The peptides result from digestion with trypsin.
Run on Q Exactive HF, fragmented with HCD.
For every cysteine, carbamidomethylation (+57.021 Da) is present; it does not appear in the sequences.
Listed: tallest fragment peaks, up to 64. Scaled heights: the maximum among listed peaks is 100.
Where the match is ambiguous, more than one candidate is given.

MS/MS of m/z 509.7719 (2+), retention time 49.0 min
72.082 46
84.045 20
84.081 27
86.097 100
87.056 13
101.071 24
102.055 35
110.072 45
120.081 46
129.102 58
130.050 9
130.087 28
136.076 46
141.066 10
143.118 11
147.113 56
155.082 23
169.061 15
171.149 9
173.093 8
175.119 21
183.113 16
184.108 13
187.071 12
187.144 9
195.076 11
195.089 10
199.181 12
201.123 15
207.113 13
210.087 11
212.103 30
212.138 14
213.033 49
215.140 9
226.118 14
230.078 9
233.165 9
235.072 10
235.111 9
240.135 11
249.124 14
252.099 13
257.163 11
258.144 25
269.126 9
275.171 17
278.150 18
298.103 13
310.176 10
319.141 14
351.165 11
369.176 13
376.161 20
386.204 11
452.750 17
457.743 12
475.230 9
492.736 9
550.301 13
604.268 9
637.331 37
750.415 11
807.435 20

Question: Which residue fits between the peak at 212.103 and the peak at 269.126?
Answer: That is a gap of 57.023, so it matches glycine (G) (residue mass 57.021).

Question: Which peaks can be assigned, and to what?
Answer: y1 +K at 147.11; y2 +Q at 275.17; y4 +FQ at 550.30; y5 +S at 637.33; y6 +I at 750.42; y7 +G at 807.44; y8^2 +P at 452.75; b2 +NP at 212.10; b3 +G at 269.13; y1-18 at 129.10; y1-17 at 130.09; y2-18 at 257.16; y2-17 at 258.14; y3-17 at 386.20; b2-17 at 195.08; b3-17 at 252.10; a1 at 87.06; a2 at 184.11; imm. Q-17 at 84.05; imm. K-17 at 84.08; imm. L/I at 86.10; imm. Q at 101.07; imm. F at 120.08

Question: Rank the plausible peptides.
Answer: NPGISFQQK
Reliability: 99%
Also possible: none